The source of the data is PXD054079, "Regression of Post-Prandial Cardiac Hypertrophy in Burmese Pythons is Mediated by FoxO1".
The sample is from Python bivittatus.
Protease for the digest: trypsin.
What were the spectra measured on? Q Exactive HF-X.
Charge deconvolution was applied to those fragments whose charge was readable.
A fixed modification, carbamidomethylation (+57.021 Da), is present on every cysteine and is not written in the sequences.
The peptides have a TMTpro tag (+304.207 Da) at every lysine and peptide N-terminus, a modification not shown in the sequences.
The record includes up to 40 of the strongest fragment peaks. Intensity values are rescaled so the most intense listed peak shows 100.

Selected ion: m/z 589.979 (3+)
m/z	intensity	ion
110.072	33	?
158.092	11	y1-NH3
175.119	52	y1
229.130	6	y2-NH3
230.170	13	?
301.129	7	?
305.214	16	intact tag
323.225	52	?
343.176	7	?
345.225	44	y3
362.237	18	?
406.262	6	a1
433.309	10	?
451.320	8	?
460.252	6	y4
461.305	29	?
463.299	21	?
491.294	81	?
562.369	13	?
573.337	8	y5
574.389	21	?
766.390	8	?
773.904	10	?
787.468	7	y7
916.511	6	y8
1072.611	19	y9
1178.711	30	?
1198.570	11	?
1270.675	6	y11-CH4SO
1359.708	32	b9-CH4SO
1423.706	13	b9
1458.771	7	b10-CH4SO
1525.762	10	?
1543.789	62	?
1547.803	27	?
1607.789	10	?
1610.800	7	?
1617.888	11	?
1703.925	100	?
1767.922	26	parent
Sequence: EM[Oxidation]DRETLLDVAR - 0.99
Modified residues: oxidation on M2 | Calculated mass: 1766.9157 Da | Bond coverage: 7 of 11 | Taxon: Python bivittatus | Measured neutral mass: 1766.915 Da